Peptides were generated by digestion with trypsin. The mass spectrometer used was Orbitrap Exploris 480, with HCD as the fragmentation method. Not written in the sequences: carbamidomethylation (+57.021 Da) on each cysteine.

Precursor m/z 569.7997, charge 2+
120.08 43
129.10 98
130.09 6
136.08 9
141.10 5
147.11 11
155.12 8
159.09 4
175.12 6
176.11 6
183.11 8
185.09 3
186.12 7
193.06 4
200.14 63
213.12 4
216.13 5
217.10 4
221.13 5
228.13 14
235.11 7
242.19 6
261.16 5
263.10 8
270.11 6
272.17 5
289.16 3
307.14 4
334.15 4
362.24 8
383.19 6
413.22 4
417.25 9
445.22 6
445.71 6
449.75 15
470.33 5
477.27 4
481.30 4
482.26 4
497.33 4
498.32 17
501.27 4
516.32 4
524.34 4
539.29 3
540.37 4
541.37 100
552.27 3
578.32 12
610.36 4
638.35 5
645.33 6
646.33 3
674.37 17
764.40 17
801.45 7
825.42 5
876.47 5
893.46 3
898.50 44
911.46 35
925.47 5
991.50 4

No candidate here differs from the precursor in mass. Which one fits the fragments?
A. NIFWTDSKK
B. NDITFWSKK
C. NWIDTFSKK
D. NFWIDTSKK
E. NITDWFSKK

Choice A (NIFWTDSKK).

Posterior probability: 0.99
What each peak is: 120.08 [Imm-F]; 129.10 [y1-H2O]; 130.09 [y1-NH3]; 147.11 [y1]; 159.09 [Imm-W]; 200.14 [a2]; 228.13 [b2]; 362.24 [y3]; 477.27 [y4]; 578.32 [y5]; 764.40 [y6]; 893.46 [y7-H2O]; 911.46 [y7]